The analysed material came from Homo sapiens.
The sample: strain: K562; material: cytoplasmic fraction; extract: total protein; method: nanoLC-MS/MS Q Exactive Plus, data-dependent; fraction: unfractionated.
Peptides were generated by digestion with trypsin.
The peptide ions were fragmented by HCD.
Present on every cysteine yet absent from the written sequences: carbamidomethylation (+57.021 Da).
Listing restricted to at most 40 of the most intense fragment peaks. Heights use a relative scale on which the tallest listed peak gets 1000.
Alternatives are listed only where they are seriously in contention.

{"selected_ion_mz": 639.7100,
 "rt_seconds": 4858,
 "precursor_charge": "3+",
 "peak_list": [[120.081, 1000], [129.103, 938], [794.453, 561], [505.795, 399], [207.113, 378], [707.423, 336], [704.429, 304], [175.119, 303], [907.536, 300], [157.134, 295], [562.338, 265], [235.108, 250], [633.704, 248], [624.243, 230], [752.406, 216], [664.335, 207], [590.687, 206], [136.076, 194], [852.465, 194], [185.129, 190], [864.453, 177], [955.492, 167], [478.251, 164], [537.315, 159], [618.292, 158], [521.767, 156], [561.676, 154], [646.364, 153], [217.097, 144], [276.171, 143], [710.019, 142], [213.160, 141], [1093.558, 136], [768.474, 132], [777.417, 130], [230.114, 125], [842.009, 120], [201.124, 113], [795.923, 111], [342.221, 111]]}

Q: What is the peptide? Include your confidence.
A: FSFKKPFKLSGLSFKR
Estimated confidence: 99%

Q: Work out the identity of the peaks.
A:
- y_1, 175.119
- y_4, 537.315
- y_6, 707.423
- y_7, 794.453
- y_8, 907.536
- y_12 2+, 704.429
- y_13 2+, 768.474
- y_14 2+, 842.009
- y_14 3+, 561.676
- y_15 3+, 590.687
- b_2, 235.108
- b_8 2+, 505.795
- b_9 2+, 562.338
- b_2-H2O, 217.097
- a_2, 207.113
- precursor-H2O 3+, 633.704
- int LS, 201.124
- int FK, 276.171
- F immonium, 120.081